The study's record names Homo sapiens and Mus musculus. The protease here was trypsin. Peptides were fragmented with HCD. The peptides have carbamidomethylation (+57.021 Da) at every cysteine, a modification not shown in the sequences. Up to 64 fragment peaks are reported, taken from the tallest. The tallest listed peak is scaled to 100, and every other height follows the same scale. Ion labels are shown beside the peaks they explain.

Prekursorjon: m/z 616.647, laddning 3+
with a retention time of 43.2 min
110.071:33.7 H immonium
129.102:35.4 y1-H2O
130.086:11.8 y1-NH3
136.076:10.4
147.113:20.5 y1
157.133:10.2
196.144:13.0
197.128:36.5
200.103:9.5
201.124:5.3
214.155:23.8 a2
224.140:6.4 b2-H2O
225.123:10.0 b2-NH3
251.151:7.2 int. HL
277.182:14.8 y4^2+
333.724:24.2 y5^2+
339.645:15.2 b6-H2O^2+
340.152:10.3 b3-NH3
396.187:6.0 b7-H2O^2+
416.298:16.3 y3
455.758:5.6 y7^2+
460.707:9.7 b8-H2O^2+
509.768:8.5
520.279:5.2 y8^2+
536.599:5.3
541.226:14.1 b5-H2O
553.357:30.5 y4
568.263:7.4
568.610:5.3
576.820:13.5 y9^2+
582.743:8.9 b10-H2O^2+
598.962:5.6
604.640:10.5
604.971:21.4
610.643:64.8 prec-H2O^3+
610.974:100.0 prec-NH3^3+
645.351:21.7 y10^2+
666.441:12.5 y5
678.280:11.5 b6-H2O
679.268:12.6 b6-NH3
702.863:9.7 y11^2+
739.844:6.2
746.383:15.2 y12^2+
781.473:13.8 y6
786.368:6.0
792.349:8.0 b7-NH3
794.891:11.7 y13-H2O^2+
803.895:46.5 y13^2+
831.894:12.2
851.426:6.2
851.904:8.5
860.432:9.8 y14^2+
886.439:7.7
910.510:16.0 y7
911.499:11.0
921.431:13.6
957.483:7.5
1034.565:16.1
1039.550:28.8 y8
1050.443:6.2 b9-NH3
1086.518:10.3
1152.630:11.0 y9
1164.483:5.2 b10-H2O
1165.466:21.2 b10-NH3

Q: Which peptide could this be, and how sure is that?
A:
1. QLDSDHLEEDIHRLK (99%)

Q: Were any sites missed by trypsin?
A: 1; cleavage was missed after R13.

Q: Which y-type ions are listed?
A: y1, y3, y4, y5, y6, y7, y8, y9, y10, y11, y12, y13 and y14.

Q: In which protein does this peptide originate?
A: Neurofilament medium polypeptide (NEFM, P07197, Homo sapiens), residues 172 to 186 (other genes whose proteins hold it: 1).